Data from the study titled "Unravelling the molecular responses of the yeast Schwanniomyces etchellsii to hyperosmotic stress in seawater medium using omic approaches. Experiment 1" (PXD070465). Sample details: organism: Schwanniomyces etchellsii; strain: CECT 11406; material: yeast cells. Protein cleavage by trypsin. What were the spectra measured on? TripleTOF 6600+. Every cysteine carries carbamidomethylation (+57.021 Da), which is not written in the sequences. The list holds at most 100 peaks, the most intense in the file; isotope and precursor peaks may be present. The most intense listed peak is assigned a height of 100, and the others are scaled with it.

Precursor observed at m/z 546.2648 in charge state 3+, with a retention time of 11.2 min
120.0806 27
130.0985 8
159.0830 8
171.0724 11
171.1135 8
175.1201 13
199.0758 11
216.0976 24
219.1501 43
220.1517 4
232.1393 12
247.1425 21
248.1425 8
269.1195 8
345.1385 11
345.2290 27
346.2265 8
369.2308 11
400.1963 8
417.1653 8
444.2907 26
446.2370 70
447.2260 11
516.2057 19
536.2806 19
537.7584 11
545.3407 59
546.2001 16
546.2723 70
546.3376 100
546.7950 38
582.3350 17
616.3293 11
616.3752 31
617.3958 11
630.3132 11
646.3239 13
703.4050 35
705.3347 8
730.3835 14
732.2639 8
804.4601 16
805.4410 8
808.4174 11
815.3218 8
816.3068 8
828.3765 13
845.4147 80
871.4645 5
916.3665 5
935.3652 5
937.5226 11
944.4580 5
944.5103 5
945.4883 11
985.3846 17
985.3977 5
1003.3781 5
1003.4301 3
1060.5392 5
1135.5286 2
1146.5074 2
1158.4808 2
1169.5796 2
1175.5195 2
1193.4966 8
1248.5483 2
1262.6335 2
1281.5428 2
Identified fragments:
175.1201,y1
232.1393,y2
345.2290,y3
444.2907,y4
616.3752,y6
703.4050,y7
804.4601,y8
216.0976,b2
345.1385,b3
732.2639,b8
1193.4966,b13
944.5103,y10-H2O
945.4883,y10-NH3
1060.5392,y11-NH3
815.3218,b9-H2O
816.3068,b9-NH3
916.3665,b10-H2O
1003.3781,b11-H2O
Leading candidate: TNESAGDGTTSATVLGR (firm)
Modifications: none; Backbone bonds with an ion: 10 of 16; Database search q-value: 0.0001; Measured neutral mass: 1635.773 Da